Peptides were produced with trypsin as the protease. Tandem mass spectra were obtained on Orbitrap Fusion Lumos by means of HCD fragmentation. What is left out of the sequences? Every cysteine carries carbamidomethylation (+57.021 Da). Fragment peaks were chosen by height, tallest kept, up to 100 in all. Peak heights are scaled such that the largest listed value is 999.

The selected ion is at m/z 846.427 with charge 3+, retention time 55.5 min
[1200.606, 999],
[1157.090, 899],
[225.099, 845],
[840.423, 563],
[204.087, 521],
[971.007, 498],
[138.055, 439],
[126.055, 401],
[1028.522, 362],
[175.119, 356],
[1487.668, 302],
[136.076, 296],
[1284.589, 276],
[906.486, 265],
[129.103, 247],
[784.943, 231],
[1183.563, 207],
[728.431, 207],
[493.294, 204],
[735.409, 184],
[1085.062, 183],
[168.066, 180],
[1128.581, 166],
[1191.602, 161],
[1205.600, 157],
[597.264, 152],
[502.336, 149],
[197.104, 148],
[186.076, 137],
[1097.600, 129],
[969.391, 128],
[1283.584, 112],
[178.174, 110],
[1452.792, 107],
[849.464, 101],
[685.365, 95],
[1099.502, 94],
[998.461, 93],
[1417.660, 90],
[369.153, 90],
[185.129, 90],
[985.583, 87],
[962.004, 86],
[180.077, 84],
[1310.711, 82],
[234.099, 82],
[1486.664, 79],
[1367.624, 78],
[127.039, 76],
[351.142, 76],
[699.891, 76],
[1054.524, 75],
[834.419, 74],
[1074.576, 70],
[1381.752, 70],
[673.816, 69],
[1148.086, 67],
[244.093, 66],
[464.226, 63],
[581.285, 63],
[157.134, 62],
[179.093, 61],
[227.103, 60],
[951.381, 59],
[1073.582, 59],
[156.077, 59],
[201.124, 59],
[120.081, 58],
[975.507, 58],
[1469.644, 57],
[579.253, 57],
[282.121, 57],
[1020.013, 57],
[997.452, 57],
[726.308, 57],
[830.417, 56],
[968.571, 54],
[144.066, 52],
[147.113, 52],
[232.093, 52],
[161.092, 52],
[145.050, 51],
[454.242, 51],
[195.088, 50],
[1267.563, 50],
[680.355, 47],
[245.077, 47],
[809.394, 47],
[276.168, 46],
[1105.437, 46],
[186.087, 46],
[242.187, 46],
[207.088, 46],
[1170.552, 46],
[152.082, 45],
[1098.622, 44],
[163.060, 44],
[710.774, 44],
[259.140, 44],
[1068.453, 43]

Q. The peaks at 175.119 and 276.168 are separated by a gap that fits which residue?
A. Gap of 101.049 observed, consistent with residue mass 101.048 for threonine (T).

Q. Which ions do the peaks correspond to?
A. y1 at 175.12; y2 at 276.17; y4 at 502.34; y6 at 728.43; y8 at 985.58; y8++ at 493.29; y12++ at 699.89; y13++ at 735.41; y14++ at 784.94; y15++ at 849.46; y16++ at 906.49; y17++ at 971.01; y18++ at 1028.52; y19++ at 1085.06; y20++ at 1128.58; y21++ at 1157.09; y22++ at 1200.61; b2 at 225.10; b3 at 282.12; b4 at 369.15; b6 at 597.26; b7 at 726.31; b9 at 969.39; b10 at 1068.45; y2-NH3 at 259.14; y9-NH3 at 1097.60; y11-NH3 at 1310.71; y12-NH3 at 1381.75; y13-NH3 at 1452.79; y17-H2O++ at 962.00; y18-NH3++ at 1020.01; y21-H2O++ at 1148.09; y22-H2O++ at 1191.60; b2-H2O at 207.09; b4-H2O at 351.14; b5-H2O at 464.23; b6-H2O at 579.25; b9-H2O at 951.38; a2 at 197.10; prec-H2O+++ at 840.42; internal AN at 186.09; internal SL at 201.12; internal PE at 227.10; internal SGS at 232.09; internal EN at 244.09; internal DE at 245.08

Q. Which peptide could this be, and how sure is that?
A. HSGSLDENEVAANVETRPELITR, 0.99

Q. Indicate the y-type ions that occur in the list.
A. y1, y2, y4, y6, y8, y12, y13, y14, y15, y16, y17, y18, y19, y20, y21 and y22.